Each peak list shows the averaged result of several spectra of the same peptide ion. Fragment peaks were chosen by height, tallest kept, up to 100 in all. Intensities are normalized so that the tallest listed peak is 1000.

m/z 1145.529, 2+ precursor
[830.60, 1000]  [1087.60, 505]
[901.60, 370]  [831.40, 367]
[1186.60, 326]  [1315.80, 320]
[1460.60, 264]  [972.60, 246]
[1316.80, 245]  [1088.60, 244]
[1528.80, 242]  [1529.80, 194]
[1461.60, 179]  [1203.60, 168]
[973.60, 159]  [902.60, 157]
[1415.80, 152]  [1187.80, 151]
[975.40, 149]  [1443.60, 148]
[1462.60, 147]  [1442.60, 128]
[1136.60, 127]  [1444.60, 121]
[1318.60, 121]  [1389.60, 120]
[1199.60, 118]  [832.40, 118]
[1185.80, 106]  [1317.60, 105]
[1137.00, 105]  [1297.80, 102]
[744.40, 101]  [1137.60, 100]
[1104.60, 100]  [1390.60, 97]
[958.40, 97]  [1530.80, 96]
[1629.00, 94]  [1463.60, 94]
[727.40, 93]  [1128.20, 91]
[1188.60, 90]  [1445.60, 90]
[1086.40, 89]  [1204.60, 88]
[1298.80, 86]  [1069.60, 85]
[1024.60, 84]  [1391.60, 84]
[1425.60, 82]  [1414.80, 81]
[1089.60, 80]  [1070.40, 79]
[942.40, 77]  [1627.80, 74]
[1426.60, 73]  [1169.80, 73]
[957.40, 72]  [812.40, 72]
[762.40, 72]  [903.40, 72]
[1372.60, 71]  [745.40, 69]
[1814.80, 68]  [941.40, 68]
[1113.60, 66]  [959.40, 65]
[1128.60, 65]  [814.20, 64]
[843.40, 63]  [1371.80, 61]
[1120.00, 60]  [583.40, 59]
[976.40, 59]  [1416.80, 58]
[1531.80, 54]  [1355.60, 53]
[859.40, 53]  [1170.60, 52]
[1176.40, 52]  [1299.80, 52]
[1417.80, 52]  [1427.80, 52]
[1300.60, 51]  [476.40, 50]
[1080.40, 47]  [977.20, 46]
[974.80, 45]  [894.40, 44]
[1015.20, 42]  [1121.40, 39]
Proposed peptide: DQM[+15.9949]SGQVNVEVDAAPQEDLTK
Confidence: near certain, 99%
Also possible: n/a
PTMs: oxidation on M3
Formula: C93H152N26O39S
Theoretical neutral mass: 2289.0431 Da
Residues whose order the peaks leave open: D1-Q6, P15-E17, D18-K21
Marked peaks:
476.40	y4
744.40	b7-H2O
762.40	b7
812.40	y7-H2O
830.60	y7
831.40	y7+i
859.40	b8-NH3
901.60	y8
902.60	y8+i
957.40	b9-H2O
958.40	b9-NH3
959.40	b9-NH3+i
972.60	y9
973.60	y9+i
975.40	b9
976.40	b9+i
1069.60	y10-H2O
1086.40	b10-H2O
1087.60	y10
1088.60	y10+i
1104.60	b10
1136.60	p-H2O^2
1186.60	y11
1203.60	b11
1204.60	b11+i
1315.80	y12
1316.80	y12+i
1318.60	b12
1371.80	b13-H2O
1372.60	b13-NH3
1389.60	b13
1390.60	b13+i
1414.80	y13
1442.60	b14-H2O
1443.60	b14-NH3
1444.60	b14-NH3+i
1460.60	b14
1461.60	b14+i
1528.80	y14
1529.80	y14+i
1627.80	y15
1814.80	b17

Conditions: The specimen is from Danio rerio. Method used for fragmentation: CID. Fragment tolerance: 0.5 m/z.